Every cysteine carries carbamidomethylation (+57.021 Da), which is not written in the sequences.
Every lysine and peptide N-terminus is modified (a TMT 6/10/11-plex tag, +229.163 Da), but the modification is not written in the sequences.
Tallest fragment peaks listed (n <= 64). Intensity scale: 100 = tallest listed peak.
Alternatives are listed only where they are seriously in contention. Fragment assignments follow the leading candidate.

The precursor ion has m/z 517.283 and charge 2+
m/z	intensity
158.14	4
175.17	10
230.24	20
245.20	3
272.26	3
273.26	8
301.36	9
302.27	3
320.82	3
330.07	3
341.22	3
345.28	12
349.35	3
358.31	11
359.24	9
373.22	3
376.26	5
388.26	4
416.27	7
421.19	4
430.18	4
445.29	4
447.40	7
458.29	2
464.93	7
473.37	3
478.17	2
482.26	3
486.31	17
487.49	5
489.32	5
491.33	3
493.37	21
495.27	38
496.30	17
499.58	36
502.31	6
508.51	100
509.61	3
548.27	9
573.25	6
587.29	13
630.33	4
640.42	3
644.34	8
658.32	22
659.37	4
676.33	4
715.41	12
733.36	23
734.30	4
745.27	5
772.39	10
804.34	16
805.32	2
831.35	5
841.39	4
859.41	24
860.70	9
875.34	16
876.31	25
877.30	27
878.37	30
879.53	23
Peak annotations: y1 = 175.17 | y4 = 376.26 | y6 = 548.27 | y7 = 676.33 | y8 = 733.36 | b1 = 301.36 | b2 = 358.31 | b3 = 486.31 | b4 = 587.29 | b6 = 715.41 | b7 = 772.39 | b8 = 859.41 | y1-NH3 = 158.14 | y2-NH3 = 245.20 | y5-NH3 = 430.18 | b5-H2O = 640.42 | b8-H2O = 841.39 | a1 = 273.26 | a3 = 458.29 | b5 or y7-H2O = 658.32 | precursor-H2O(2+) = 508.51 | b3 M+1 = 487.49 | y8 M+1 = 734.30
Candidate sequences:
1. AGQTAGGSR, confident
Elemental formula: C38[13C]4H73N14[15N]O15; Explained intensity: 43%; Backbone bonds with an ion: 8 of 8; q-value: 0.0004; From protein: Calpain-10 (Capn10, Q9ESK3); Protein positions: 519-527; Residues the ladder does not order: none

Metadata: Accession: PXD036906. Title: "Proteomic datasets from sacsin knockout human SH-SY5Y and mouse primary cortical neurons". The biological source of the sample is Mus musculus. Peptides were generated by digestion with trypsin. Fragmentation type: CID. Fragment tolerance: 0.5 m/z.